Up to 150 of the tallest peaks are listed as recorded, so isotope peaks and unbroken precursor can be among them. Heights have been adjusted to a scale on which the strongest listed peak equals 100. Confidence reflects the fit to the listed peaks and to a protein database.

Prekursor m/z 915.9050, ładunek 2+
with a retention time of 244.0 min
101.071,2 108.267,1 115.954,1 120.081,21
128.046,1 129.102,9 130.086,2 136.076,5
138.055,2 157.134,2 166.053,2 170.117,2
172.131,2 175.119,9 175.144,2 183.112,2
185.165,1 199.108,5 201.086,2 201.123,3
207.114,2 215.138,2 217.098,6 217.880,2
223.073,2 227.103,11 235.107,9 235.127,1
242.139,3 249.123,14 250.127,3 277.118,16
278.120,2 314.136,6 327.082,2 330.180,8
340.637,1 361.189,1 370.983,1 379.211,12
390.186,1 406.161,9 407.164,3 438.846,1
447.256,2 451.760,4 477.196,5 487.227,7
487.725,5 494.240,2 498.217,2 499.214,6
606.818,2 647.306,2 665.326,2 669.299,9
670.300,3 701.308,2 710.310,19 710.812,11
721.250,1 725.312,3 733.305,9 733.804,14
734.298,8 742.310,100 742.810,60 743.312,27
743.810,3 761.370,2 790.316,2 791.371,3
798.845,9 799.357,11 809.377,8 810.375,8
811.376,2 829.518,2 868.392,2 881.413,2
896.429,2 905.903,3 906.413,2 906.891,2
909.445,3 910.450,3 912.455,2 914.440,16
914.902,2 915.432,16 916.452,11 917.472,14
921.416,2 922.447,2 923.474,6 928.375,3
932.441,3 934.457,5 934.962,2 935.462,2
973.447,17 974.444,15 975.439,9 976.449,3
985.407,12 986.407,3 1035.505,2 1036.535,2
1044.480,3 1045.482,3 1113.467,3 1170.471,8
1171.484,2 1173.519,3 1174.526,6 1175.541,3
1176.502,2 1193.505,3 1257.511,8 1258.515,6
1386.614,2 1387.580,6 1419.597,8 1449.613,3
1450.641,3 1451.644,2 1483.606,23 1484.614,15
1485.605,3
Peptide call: FSIPESGQGGTEM[Oxidation]DGFR, 0.99
Mods: oxidation on M13; Calculated monoisotopic mass: 1829.7890 Da; Precursor error: +3.5 ppm; Share of listed intensity explained: 54%; Backbone bonds with an ion: 10 of 16; From protein: Receptor-interacting serine/threonine-protein kinase 3 (RIPK3, Q9Y572); Protein's organism: Homo sapiens; Measured neutral mass: 1829.795 Da; Order not shown by the fragments: F1-S2, P4-E5, G10-M13, G15-F16
Assigned peaks:
175.119  y1
379.211  y3
494.240  y4
928.375  y8
985.407  y9
1113.467  y10
1170.471  y11
1257.511  y12
1483.606  y14
742.310  y14 2+
798.845  y15 2+
235.107  b2
710.310  y14-CH4SO 2+
733.305  y14-H2O 2+
733.804  y14-NH3 2+
217.098  b2-H2O
330.180  b3-H2O
1044.480  b11-NH3
1173.519  b12-NH3
207.114  a2
906.891  prec-H2O 2+
183.112  internal-SI-H2O
199.108  internal-PE-CO
201.123  internal-SI
227.103  internal-PE
314.136  internal-PES
499.214  internal-PESGQ
101.071  imm Q
120.081  imm F
710.812  y14-CH4SO 2+ M+1
742.810  y14 2+ M+1
743.312  y14 2+ M+2
743.810  y14 2+ M+3
986.407  y9 M+1
1045.482  b11-NH3 M+1
1171.484  y11 M+1
1258.515  y12 M+1
1484.614  y14 M+1
1485.605  y14 M+2

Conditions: This sample is of Homo sapiens origin. The protein sample was treated with trypsin for digestion. Dissociation method: HCD.